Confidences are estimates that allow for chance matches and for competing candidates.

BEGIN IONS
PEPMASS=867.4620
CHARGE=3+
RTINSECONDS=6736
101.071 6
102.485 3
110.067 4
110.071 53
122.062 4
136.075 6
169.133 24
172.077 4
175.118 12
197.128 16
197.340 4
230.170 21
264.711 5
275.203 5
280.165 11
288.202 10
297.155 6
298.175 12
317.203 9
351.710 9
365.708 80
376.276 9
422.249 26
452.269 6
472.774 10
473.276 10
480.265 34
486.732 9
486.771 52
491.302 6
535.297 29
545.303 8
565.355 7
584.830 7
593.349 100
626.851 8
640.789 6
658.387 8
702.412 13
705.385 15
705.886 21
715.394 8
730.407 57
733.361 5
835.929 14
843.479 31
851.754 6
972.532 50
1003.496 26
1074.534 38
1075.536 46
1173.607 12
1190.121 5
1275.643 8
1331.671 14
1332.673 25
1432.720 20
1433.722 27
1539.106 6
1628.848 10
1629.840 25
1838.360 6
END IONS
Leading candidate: [TMT6plex]-SYLHLEPVTGTVAC[Carbamidomethyl]GQIQEIR
Estimated probability: 99%
Alternative assignments: none
Molecular formula: C111[13C]4H187N30[15N]O35S
Precursor error: +0.4 ppm
Share of listed intensity explained: 79%
Cleavages seen: 16 of 20
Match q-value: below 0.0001
Residues the ladder does not order: G10-T11, C14-Q16, Q18-E19
What each peak is:
175.118,y1
288.202,y2
545.303,y4
658.387,y5
1003.496,y8
1074.534,y9
1173.607,y10
1331.671,y12
1432.720,y13
1628.848,y15
317.203,b1
480.265,b2
593.349,b3
730.407,b4
365.708,b4^2
422.249,b5^2
972.532,b6
486.771,b6^2
535.297,b7^2
584.830,b8^2
705.385,b11-H2O^2
452.269,a2
565.355,a3
702.412,a4
169.133,internal-PV-CO
197.128,internal-PV
280.165,internal-PVT-H2O
298.175,internal-PVT
101.071,immonium Q
110.071,immonium H
136.075,immonium Y
230.170,intact tag
705.886,b11-H2O^2 iso1
1075.536,y9 iso1
1433.722,y13 iso1

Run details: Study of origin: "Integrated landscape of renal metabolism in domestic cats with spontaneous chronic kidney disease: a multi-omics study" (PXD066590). The sample under study is from Felis catus. Peptides were generated by digestion with trypsin. The instrument in this experiment was Orbitrap Fusion Lumos.